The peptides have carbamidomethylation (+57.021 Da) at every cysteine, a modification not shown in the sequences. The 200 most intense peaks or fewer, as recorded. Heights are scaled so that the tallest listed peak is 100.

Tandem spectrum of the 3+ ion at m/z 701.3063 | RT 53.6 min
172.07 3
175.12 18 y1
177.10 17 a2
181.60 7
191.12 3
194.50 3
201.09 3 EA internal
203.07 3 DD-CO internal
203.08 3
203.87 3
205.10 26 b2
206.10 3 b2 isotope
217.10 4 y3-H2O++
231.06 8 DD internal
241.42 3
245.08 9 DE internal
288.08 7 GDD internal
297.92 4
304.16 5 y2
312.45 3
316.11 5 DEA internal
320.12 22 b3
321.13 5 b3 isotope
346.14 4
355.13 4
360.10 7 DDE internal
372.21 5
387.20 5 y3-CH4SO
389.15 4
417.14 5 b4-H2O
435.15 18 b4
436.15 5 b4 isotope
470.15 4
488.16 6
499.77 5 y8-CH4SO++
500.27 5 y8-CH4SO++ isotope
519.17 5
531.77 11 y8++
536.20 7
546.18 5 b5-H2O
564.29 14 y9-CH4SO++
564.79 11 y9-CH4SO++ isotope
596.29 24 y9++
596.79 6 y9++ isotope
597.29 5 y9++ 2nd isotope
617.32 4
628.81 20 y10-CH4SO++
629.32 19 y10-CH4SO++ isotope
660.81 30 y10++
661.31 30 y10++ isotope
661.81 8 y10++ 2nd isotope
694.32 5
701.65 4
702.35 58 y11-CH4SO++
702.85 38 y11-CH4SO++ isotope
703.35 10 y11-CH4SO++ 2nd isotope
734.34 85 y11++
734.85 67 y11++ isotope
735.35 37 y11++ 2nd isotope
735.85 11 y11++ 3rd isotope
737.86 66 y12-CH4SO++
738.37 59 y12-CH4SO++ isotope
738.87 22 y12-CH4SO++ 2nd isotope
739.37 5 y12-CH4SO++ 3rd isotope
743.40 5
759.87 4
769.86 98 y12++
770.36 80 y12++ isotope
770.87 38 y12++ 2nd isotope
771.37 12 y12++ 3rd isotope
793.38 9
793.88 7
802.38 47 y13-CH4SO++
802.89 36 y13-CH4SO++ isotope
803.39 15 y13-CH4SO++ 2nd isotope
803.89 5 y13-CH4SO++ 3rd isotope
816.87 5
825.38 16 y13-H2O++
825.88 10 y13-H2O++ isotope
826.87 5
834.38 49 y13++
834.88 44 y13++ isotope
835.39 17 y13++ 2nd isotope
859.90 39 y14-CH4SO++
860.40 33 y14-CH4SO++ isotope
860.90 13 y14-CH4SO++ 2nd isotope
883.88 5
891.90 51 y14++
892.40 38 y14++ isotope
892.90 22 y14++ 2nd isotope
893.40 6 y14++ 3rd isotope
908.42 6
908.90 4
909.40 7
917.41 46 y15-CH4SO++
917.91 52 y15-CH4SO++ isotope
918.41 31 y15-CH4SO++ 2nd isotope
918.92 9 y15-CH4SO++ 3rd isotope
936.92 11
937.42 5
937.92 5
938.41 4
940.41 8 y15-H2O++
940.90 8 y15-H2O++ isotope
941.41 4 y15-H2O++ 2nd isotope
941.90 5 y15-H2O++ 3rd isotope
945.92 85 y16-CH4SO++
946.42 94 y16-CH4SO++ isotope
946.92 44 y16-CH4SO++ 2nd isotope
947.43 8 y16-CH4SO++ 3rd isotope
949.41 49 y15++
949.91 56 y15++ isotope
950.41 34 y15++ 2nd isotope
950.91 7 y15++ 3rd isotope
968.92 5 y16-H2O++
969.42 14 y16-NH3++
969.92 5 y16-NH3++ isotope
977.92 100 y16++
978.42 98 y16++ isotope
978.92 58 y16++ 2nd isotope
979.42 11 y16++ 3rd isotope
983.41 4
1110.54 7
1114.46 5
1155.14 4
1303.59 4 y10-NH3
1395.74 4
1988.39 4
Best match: FGDDEAFEENVRLEM(ox)ER, 0.99
Molecular formula: C88H132N24O34S
Calculated monoisotopic mass: 2100.9058 Da
Precursor mass error: -4.2 ppm
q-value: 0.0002
Observed mass: 2100.897 Da

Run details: The proteins were cleaved with trypsin. Which instrument and fragmentation? Orbitrap Fusion Lumos and HCD.